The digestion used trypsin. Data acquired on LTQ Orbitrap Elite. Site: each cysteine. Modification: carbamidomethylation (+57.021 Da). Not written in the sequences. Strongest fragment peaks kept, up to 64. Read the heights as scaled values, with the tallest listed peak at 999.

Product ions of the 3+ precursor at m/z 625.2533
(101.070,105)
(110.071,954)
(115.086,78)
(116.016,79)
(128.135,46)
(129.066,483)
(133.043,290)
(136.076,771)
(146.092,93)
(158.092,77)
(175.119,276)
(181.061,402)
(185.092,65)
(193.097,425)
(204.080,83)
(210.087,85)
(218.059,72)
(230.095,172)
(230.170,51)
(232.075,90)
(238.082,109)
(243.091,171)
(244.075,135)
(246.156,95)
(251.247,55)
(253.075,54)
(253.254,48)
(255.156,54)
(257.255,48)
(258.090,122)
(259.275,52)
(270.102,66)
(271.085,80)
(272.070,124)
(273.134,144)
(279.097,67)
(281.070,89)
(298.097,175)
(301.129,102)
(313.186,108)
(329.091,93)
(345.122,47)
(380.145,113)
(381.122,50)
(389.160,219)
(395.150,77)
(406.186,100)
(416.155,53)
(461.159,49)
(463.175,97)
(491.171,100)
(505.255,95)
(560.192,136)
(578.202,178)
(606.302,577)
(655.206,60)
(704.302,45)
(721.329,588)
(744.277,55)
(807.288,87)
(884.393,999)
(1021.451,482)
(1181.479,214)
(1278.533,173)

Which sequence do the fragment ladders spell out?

In neutral form, the 3+ precursor at m/z 625.2533 has a mass of 1872.738 Da.

y series, read from the C-terminus, starting from water plus a proton (19.018):
y1 175.119: +156.101 = R
y2 246.156: +71.037 = A
y3 406.186: +160.030 = C(+57.02)
y4 505.255: +99.069 = V
y5 606.302: +101.047 = T
y6 721.329: +115.027 = D
y7 884.393: +163.064 = Y
y8 1021.451: +137.058 = H
y9 1181.479: +160.028 = C(+57.02)
y10 1278.533: +97.054 = P
From the final y ion to the full peptide (MH+): 595.21 = an open gap

From these steps alone: {595.21}PCHYDTVCAR.

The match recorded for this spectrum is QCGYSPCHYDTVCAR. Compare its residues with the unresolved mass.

595.21 Da is QC[Carbamidomethyl]GYS, whose residues add up to 595.206.
Peptide mass: 1872.734 Da (calculated).

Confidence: high, 99%
Peaks accounted for: y1 at 175.119 | y2 at 246.156 | y3 at 406.186 | y4 at 505.255 | y5 at 606.302 | y6 at 721.329 | y7 at 884.393 | y8 at 1021.451 | y9 at 1181.479 | y10 at 1278.533 | y1-NH3 at 158.092 | y3-NH3 at 389.160 | y6-NH3 at 704.302 | b2-H2O at 271.085 | b2-NH3 at 272.070 | b3-NH3 at 329.091 | b4-H2O at 491.171 | b5-H2O at 578.202 | a1 at 101.070 | internal SP at 185.092 | internal CA-CO at 204.080 | internal CG at 218.059 | internal PC-CO at 230.095 | internal CA at 232.075 | internal PC at 258.090 | internal CH-CO at 270.102 | internal HY-CO at 273.134 | internal YD at 279.097 | internal CH at 298.097 | internal HY at 301.129 | internal SPC at 345.122 | internal YDT at 380.145 | internal CGY at 381.122 | internal PCH at 395.150 | internal HYD at 416.155 | internal CHY at 461.159 | imm(H) at 110.071 | imm(C(cam)) at 133.043 | imm(Y) at 136.076